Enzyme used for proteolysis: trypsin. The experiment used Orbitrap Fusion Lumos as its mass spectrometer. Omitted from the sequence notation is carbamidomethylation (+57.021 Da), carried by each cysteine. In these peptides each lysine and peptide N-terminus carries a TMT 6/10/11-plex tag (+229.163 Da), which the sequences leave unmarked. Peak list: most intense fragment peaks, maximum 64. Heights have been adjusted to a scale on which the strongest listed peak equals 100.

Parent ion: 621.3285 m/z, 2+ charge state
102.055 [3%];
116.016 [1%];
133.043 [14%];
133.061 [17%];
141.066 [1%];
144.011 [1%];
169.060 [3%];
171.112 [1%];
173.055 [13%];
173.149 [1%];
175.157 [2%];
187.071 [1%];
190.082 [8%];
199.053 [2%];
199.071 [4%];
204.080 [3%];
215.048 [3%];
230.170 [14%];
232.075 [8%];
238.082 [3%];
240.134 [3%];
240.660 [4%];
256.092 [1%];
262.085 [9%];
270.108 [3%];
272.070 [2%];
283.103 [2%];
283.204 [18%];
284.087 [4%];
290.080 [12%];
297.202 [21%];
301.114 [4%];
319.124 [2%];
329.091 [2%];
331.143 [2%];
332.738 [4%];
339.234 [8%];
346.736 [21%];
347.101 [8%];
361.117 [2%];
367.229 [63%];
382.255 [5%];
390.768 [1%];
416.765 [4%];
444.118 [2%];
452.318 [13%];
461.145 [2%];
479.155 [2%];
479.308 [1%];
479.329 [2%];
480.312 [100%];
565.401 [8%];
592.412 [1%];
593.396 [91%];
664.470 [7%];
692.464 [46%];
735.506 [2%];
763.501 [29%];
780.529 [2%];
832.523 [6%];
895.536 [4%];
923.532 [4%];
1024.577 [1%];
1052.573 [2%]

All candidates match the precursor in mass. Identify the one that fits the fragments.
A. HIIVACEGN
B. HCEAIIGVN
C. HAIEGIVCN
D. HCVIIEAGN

Best fit: A

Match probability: 0.99
Interpreted peaks: 102.055 = E immonium, 133.043 = C(cam) immonium, 133.061 = y1, 169.060 = internal EG-H2O, 171.112 = internal VA, 173.055 = y2-NH3, 187.071 = internal EG, 190.082 = y2, 204.080 = internal AC-CO, 230.170 = intact tag, 232.075 = internal AC, 262.085 = internal CE-CO, 272.070 = internal CE-H2O, 290.080 = internal CE, 301.114 = y3-H2O, 319.124 = y3, 329.091 = internal CEG-H2O, 331.143 = internal VAC, 339.234 = a1, 346.736 = b4++, 347.101 = internal CEG, 361.117 = internal ACE, 367.229 = b1, 382.255 = b5++, 452.318 = a2, 461.145 = y4-H2O, 479.155 = y4, 480.312 = b2, 565.401 = a3, 593.396 = b3, 664.470 = a4, 692.464 = b4, 735.506 = a5, 763.501 = b5, 895.536 = a6, 923.532 = b6, 1024.577 = a7, 1052.573 = b7